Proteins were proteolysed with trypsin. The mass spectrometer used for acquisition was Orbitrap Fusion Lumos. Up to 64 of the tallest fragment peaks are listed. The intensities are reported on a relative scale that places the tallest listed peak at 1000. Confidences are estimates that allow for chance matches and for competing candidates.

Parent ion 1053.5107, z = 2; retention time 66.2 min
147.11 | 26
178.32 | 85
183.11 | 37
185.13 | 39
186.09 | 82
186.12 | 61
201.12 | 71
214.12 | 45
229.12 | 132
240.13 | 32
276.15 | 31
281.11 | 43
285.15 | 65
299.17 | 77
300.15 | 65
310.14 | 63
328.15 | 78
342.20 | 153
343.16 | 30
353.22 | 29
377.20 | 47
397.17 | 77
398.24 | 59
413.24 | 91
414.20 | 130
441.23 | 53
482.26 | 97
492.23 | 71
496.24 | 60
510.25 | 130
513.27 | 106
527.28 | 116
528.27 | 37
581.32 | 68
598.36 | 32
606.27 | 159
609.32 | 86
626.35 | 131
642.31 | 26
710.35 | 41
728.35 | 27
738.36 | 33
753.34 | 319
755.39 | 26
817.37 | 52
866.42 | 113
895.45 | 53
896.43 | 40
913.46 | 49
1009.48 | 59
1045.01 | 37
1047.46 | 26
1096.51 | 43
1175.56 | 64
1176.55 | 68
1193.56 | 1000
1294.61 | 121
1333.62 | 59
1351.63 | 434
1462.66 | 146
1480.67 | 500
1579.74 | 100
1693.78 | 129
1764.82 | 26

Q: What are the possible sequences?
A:
  LDIANVEGTPSE(me)IFNDTEK, probability 90%

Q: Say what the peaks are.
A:
mz,ion
147.11,y(1)
185.13,int(IA)
186.09,int(AN)
186.12,int(NV-CO)
201.12,a(2)
214.12,int(NV)
229.12,b(2)
276.15,y(2)
285.15,int(ANV)
299.17,int(IAN)
300.15,int(DIA)
310.14,int(PSE(me)-H2O)
328.15,int(PSE(me))
342.20,b(3)
343.16,int(NVE)
377.20,y(3)
398.24,int(IANV)
413.24,b(4)
414.20,int(DIAN)
441.23,int(PSE(me)I)
492.23,y(4)
510.25,b(5)-NH3
527.28,b(5)
598.36,a(6)
606.27,y(5)
609.32,b(6)-NH3
626.35,b(6)
738.36,b(7)-NH3
753.34,y(6)
755.39,b(7)
866.42,y(7)
895.45,b(9)-H2O
896.43,b(9)-NH3
913.46,b(9)
1009.48,y(8)
1045.01,precursor-NH3^2+
1096.51,y(9)
1175.56,y(10)-H2O
1176.55,y(10)-NH3
1193.56,y(10)
1294.61,y(11)
1333.62,y(12)-H2O
1351.63,y(12)
1462.66,y(13)-H2O
1480.67,y(13)
1579.74,y(14)
1693.78,y(15)
1764.82,y(16)

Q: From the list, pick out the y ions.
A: y1, y2, y3, y4, y5, y6, y7, y8, y9, y10, y11, y12, y13, y14, y15 and y16.

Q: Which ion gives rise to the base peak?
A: m/z 1193.56 = y(10); the last 10 residues (PSEIFNDTEK), charge 1+.

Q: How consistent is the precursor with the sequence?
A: Since the calculated m/z is 1053.5155, the error works out to -4.6 ppm.

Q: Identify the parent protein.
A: A-type ATP synthase subunit I (HNP85_000746, A0A8T4CL03), residues 236 to 254 (shared; other genes: 9).